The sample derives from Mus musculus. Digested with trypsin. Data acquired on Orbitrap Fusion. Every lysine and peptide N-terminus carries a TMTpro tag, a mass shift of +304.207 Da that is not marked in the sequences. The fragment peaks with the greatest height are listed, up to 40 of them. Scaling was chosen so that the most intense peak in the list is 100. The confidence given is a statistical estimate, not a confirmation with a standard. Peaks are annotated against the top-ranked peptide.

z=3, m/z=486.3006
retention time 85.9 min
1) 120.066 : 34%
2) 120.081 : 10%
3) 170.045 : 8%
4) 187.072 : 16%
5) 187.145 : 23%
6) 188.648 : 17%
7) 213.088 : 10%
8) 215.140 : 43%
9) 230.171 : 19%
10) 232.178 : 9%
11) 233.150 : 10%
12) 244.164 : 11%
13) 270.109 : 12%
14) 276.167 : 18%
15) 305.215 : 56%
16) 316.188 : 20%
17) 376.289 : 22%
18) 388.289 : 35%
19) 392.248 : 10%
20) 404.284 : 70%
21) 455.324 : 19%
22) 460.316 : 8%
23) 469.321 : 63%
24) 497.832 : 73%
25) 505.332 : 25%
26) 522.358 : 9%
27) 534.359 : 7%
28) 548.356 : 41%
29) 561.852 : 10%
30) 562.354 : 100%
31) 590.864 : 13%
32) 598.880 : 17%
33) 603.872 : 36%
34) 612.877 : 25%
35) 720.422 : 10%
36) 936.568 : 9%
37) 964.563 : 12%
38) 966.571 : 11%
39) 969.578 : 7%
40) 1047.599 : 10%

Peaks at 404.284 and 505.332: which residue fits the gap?
gap=101.048; residue=threonine (T); residue mass=101.048

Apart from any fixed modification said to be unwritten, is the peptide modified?
Negative.

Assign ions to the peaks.
  120.07 y1
  233.15 y2
  404.28 b1
  505.33 b2
  469.32 b3^2
  497.83 b4^2
  562.35 b5^2
  612.88 b6^2
  215.14 y2-18
  316.19 y3-18
  460.32 b3-18^2
  603.87 b6-18^2
  376.29 a1
  187.07 internal GE
  534.36 internal TK
  720.42 internal TKGE
  305.22 tag ion

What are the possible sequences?
VTKGETLT (very strong)

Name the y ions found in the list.
y1 and y2.

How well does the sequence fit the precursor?
With a calculated m/z of 486.3004, the error comes to +0.4 ppm.

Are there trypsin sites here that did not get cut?
Yes, 1; the enzyme did not cut after K3.

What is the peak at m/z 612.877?
That peak, m/z 612.877, is b6^2: the first 6 residues (VTKGET), charge 2+.